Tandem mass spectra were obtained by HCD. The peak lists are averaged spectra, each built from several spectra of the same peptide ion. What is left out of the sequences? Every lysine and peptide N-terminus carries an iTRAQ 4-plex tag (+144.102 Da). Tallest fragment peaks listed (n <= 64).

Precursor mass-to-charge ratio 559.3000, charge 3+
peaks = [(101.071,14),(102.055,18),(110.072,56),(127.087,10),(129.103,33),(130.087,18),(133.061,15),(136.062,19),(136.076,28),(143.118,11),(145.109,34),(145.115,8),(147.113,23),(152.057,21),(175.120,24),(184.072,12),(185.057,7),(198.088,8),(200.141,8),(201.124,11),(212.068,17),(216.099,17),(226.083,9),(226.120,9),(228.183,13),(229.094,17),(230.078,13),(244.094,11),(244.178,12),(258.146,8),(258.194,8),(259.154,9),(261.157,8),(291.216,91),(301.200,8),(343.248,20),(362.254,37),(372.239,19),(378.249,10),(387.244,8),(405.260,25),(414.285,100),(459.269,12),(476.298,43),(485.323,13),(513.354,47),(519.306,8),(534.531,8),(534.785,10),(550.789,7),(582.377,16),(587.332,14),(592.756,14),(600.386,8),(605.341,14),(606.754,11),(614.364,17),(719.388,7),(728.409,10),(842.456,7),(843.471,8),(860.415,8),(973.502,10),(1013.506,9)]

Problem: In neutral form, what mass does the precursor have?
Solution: 1674.878 Da, obtained as 3 × (m/z − 1.00728).

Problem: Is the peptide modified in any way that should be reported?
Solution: No, there is none to report.

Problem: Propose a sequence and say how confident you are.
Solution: VVAVSQDNNENAK
Match confidence: 0.99

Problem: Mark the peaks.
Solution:
immonium Q 101.071
immonium E 102.055
cleaved tag 145.109
b1 244.178
internal-AVS 258.146
y1 291.216
b2 343.248
y2 362.254
b3 414.285
y3-17 459.269
y3 476.298
b4 513.354
b5-18 582.377
y4-18 587.332
b5 600.386
y4 605.341
y5 719.388
b7 843.471

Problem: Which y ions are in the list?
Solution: y1, y2, y3, y4 and y5.